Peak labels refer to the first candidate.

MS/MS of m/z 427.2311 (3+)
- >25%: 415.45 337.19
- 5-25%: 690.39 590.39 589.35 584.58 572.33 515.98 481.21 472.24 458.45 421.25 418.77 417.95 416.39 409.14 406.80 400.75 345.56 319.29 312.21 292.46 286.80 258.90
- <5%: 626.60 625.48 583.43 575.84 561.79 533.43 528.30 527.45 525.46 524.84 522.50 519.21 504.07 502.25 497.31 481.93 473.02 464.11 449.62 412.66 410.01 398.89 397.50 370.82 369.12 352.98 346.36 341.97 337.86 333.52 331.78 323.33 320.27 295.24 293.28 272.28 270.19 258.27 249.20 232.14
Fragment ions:
232.14: y2+ +GR
319.29: y3+ +S
533.43: y5+ +TL
270.19: b2+ +IR
589.35: b5+ +GFD
690.39: b6+ +T
481.21: b9++ +GTL
472.24: b9-H2O++
415.45: y4-NH3+ or b8-H2O++
572.33: b5-NH3+ or y6-H2O+
421.25: prec-H2O+++
Shortlist:
* IRGFDTGTLSGR | high, 95%
Mass error: +2.7 ppm | Backbone bonds with an ion: 6 of 11 | Source protein: Methyl-coenzyme M reductase subunit gamma (MMINT_15650, R9T7E3) | Location: 112-123 | Order taken from the database: I1-R2, G3-D5, T8-L9, G11-R12

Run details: The biological source of the sample is Methanomassiliicoccus luminyensis B10. Recorded for this sample: strain: B10 (DSM 25720); material: cell pellet; medium: Mpt1 medium with 16.7 mM trimethylamine; setting: anoxic batch culture, H2/CO2 80:20, 37 °C, dark; time: early exponential growth phase; extract: whole-cell protein, SDS-PAGE in-gel digest. Peptides were generated by digestion with trypsin. Instrument: LTQ Orbitrap (fragmentation by CID). Fragment masses are of low resolution, good to about 0.5 m/z.